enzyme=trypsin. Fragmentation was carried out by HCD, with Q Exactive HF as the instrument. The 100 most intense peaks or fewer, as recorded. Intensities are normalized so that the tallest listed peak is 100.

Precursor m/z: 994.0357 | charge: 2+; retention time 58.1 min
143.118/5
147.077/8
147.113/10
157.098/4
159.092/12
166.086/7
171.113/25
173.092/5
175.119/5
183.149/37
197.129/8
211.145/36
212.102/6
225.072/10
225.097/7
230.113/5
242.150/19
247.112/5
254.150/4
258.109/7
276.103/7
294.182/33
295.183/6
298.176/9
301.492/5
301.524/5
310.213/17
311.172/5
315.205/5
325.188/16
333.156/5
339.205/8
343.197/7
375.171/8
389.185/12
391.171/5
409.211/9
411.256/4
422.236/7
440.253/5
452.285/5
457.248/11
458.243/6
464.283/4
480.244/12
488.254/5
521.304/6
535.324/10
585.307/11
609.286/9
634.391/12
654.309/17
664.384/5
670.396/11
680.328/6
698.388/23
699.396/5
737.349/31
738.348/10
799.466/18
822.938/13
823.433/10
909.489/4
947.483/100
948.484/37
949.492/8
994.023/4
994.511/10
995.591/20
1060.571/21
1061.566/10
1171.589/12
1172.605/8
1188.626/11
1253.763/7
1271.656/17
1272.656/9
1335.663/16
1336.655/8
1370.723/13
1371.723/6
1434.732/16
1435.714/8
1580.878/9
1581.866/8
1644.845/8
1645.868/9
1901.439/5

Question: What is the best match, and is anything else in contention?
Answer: LGATPIVM[Oxidation]QLPIGAEADFK [very high, 99%]

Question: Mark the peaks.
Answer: 147.113 y1, 294.182 y2, 409.211 y3, 480.244 y4, 609.286 y5, 680.328 y6, 737.349 y7, 947.483 y9, 1060.571 y10, 1188.626 y11, 1335.663 y12, 1434.732 y13, 822.938 y15²⁺, 171.113 b2, 242.150 b3, 343.197 b4, 440.253 b5, 1171.589 y11-NH3, 1271.656 y12-CH4SO, 1580.878 y15-CH4SO, 325.188 b4-H2O, 422.236 b5-H2O, 535.324 b6-H2O, 634.391 b7-H2O, 909.489 b9-H2O, 143.118 a2, 315.205 a4, 173.092 AT internal, 183.149 PI-CO internal, 211.145 PI internal, 212.102 GAT-H2O internal, 230.113 GAT internal, 247.112 VM[Oxidation] internal, 258.109 GAE internal, 276.103 M[Oxidation]Q internal, 310.213 PIV internal, 339.205 QLP internal, 375.171 VM[Oxidation]Q internal, 389.185 M[Oxidation]QL internal, 452.285 QLPI internal, 457.248 PIVM[Oxidation] internal, 488.254 IVM[Oxidation]Q internal, 585.307 PIVM[Oxidation]Q internal, 698.388 PIVM[Oxidation]QL internal, 295.183 y2 M+1, 699.396 PIVM[Oxidation]QL internal M+1, 738.348 y7 M+1, 823.433 y15²⁺ M+1, 948.484 y9 M+1, 949.492 y9 M+2, 1061.566 y10 M+1, 1272.656 y12-CH4SO M+1, 1336.655 y12 M+1